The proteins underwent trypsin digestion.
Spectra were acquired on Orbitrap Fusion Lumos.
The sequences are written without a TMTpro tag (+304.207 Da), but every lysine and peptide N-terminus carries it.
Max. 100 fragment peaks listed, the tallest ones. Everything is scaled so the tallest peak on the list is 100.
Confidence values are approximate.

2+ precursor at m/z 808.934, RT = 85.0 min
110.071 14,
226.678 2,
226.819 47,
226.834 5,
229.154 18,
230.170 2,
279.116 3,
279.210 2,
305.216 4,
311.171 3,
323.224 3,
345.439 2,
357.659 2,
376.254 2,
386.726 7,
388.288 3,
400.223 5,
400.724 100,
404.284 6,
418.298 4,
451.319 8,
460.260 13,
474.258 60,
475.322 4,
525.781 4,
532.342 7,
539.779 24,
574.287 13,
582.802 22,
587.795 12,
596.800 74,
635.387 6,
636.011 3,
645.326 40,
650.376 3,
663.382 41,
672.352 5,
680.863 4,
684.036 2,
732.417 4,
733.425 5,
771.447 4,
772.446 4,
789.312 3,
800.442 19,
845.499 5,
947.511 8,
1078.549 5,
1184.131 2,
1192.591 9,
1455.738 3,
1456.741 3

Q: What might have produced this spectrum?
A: VAGMHFMNPVPL
ID confidence: 99%
Close rivals: n/a

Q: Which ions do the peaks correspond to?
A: y(2) at 229.154, b(1) at 404.284, b(2) at 475.322, b(3) at 532.342, b(4) at 663.382, b(5) at 800.442, b(6) at 947.511, b(6)++ at 474.258, b(7) at 1078.549, b(7)++ at 539.779, b(8) at 1192.591, b(8)++ at 596.800, b(9)++ at 645.326, b(8)-H2O++ at 587.795, a(4) at 635.387, a(5) at 772.446, internal FM at 279.116, internal NPV at 311.171, H immonium at 110.071, intact tag at 305.216